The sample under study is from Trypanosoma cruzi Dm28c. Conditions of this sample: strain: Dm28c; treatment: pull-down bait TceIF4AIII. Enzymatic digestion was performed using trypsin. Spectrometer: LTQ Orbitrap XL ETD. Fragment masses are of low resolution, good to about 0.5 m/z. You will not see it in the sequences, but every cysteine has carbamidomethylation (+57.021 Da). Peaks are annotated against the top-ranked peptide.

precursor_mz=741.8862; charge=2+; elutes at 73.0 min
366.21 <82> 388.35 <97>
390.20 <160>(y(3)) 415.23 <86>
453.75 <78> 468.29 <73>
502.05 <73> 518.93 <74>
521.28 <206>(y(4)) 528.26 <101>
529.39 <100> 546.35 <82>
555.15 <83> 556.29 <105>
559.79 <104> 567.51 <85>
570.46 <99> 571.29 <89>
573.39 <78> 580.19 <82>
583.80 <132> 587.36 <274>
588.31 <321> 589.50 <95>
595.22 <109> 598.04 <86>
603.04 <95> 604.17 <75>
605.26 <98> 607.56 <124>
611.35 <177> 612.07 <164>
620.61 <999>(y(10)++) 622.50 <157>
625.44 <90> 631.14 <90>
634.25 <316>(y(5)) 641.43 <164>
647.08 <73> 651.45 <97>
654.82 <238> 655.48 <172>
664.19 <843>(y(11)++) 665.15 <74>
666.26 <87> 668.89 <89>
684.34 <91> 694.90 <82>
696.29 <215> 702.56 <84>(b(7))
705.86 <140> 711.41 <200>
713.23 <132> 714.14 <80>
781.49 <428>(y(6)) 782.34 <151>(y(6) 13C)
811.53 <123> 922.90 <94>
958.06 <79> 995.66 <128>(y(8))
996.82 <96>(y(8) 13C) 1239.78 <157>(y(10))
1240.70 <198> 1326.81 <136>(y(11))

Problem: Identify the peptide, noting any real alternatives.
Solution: GVSPFTLFLMDQK, near certain

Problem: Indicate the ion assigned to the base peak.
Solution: The peak at m/z 620.61 belongs to y(10)++, i.e. the last 10 residues (PFTLFLMDQK), charge 2+.

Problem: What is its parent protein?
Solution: Kinetoplast-associated protein (TCDM_03472, V5BT80), residues 10 to 22.

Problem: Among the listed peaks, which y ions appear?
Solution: y3, y4, y5, y6, y8, y10 and y11.

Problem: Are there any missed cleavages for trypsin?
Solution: No, none.